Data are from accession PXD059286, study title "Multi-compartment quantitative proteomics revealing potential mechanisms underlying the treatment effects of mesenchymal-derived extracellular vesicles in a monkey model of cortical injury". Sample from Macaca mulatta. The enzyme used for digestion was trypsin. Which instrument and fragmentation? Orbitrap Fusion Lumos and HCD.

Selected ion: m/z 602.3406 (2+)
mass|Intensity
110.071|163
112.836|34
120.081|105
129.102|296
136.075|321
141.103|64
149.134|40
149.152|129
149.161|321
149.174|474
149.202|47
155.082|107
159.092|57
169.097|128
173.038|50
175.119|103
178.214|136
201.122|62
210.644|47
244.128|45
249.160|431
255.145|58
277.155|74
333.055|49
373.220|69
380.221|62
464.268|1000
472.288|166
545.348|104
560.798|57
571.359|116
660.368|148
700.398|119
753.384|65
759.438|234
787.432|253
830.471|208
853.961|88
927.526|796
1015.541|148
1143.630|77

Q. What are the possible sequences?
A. YLPAVDEKLR
Confidence in the match: near certain, 99%

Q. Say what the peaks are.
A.
  136.075 immonium Y
  141.103 int(PA-CO)
  169.097 int(PA)
  175.119 y1
  249.160 a2
  277.155 b2
  380.221 y6++
  464.268 y8++
  545.348 y4
  660.368 y5
  759.438 y6
  830.471 y7
  927.526 y8

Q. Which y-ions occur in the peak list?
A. y1, y4, y5, y6, y7 and y8.